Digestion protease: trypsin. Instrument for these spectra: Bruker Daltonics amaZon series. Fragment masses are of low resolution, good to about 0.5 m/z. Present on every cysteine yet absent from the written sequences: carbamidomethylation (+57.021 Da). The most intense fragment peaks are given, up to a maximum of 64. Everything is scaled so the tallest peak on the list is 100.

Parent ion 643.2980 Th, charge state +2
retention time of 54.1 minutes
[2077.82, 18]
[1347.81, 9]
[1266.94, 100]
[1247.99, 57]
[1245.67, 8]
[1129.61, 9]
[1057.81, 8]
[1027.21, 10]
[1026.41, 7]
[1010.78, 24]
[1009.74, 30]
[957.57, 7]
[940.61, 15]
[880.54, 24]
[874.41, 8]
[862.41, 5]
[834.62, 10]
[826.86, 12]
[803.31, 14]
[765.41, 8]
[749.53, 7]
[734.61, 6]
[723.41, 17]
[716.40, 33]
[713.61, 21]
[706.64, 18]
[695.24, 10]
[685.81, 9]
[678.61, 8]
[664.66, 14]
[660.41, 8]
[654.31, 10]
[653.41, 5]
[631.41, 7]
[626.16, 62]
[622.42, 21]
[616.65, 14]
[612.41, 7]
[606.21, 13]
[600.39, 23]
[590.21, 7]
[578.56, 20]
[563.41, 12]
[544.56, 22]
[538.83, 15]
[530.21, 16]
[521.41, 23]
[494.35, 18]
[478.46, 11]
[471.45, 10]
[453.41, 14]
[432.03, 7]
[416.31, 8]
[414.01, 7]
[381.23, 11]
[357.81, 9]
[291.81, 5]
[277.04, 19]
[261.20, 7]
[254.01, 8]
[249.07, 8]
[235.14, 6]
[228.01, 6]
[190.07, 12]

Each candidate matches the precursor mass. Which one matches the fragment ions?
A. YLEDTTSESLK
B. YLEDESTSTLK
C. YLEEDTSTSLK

A, which is YLEDTTSESLK. Matched fragment ions of the b and y series: 10 for A, 6 for B and 4 for C.

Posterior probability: 0.99
Fragment ions:
y5	563.41
y6	664.66
y7	765.41
y8	880.54
y9	1009.74
b2	277.04
b4	521.41
b5	622.42
b6	723.41
b9	1026.41
y8-H2O	862.41
y8-H2O(2+)	432.03
y9 isotope	1010.78